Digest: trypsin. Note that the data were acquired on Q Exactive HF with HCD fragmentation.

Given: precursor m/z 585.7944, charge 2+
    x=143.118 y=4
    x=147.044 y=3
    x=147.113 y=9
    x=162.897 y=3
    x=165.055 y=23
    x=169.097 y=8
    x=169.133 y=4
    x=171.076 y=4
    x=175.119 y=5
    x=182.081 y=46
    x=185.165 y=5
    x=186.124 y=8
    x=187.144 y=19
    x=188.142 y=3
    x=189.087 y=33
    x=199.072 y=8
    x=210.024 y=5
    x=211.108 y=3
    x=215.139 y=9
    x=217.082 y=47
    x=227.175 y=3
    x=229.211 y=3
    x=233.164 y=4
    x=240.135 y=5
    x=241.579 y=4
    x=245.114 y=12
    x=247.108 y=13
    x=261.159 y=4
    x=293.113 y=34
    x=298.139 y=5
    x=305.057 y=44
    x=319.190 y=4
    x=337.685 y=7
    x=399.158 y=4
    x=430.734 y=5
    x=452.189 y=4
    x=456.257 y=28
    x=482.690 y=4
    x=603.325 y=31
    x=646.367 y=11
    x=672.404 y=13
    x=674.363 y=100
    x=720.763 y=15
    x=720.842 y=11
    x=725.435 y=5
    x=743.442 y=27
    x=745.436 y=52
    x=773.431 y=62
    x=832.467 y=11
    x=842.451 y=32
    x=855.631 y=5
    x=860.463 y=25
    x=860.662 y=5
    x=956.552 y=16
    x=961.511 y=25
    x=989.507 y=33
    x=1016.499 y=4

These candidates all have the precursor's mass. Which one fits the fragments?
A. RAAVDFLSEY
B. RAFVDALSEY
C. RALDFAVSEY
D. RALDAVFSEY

RALDFAVSEY, listed as C.

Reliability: high, 99%
Interpreted peaks: b6 674.36; b7 773.43; a7 745.44; int SE 217.08; y1 182.08; y2-18 293.11; b9 989.51; int SE-28 189.09; b8-18 842.45; b5 603.33; b4 456.26; b8 860.46; a9 961.51; a8 832.47; a6 646.37; int SE-18 199.07; b6^2 337.69; b8^2 430.73